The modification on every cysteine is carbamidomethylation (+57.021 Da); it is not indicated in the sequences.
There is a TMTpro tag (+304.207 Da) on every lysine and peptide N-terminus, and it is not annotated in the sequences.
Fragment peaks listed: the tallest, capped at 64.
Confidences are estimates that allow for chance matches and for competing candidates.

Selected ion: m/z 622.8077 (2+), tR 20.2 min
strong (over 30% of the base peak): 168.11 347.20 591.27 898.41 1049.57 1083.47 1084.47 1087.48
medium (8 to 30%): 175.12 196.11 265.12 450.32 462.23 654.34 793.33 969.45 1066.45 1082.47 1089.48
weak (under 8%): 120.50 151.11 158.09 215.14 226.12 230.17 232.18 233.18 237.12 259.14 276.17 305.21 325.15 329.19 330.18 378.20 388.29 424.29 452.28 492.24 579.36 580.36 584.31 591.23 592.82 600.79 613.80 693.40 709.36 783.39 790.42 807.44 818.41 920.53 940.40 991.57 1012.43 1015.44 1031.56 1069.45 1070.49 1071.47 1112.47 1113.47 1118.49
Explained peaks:
  158.09 y1-NH3
  175.12 y1
  259.14 y2-NH3
  276.17 y2
  305.21 cleaved tag
  329.19 y3-H2O
  330.18 y3-NH3
  347.20 y3
  424.29 a1
  452.28 b1
  462.23 y4
  591.27 y5
  613.80 precursor-H2O²⁺
  654.34 b3
  783.39 b4
  793.33 y7
  898.41 b5
  969.45 b6
  1070.49 b7
Proposed peptides:
- FSDEDATR [very high]
Chemical formula: C46[13C]7H82N12[15N]2O20 | Share of listed intensity explained: 33% | Backbone bonds with an ion: 6 of 7 | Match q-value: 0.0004 | From protein: non-specific serine/threonine protein kinase (Dclk1, H7BX36) | Position in protein: 414-421 | Organism: Mus musculus | Observed mass: 1243.601 Da

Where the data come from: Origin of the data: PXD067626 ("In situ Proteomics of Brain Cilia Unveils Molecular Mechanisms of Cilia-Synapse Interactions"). Taxon: Mus musculus. Experimental condition: extract: streptavidin-enriched biotinylated proteins; fraction: fraction 1. Proteolysis was carried out with trypsin. Note that fragmentation was by HCD.